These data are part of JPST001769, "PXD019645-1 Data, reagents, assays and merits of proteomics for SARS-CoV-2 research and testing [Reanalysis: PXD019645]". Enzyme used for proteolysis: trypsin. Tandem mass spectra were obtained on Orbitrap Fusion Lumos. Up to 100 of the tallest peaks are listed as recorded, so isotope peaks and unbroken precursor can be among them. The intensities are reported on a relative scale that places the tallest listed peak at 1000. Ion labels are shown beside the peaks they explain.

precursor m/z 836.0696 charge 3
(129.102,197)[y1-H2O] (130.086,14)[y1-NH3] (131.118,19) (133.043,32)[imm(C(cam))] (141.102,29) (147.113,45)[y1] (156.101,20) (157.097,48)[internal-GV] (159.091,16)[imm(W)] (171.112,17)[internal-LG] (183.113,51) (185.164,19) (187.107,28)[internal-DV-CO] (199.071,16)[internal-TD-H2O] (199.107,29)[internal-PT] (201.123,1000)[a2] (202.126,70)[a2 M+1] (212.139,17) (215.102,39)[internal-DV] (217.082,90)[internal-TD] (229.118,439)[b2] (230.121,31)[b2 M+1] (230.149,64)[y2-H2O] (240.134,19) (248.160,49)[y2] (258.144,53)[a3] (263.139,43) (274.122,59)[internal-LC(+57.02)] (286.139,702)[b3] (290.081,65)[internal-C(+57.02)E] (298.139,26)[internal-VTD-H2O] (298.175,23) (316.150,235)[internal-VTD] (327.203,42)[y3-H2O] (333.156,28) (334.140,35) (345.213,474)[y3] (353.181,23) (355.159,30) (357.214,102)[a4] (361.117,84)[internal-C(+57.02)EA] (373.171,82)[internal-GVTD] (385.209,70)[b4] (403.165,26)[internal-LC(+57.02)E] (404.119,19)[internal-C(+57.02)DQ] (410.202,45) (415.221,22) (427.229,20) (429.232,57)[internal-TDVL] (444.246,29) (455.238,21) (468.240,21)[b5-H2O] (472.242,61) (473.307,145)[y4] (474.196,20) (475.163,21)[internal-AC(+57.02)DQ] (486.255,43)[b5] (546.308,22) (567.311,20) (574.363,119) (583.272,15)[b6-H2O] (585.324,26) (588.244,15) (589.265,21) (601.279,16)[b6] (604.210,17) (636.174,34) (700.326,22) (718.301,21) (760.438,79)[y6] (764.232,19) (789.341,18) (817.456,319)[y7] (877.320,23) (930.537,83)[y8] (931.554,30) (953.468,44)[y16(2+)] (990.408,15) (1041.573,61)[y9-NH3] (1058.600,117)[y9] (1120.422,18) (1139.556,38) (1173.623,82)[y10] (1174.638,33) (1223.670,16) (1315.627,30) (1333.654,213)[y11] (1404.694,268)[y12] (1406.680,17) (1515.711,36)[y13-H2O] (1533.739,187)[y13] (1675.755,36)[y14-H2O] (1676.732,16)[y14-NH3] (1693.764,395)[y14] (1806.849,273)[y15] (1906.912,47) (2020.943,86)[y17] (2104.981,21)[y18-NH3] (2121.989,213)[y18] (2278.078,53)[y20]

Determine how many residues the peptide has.
Peptide length = 22 residues.

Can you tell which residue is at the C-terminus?
K (lysine).

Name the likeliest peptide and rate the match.
DLGVTDVLC(+57.02)EAC(+57.02)DQLGWTKPTK
Confidence: 99%
Lower-ranked matches: none in contention

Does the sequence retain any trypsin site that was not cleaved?
Missed cleavages: none.

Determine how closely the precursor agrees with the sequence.
theoretical_mz=836.0699; error=-0.4 ppm.

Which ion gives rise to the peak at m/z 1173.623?
The identity of the m/z 1173.623 peak is y10: the last 10 residues (DQLGWTKPTK), charge 1+.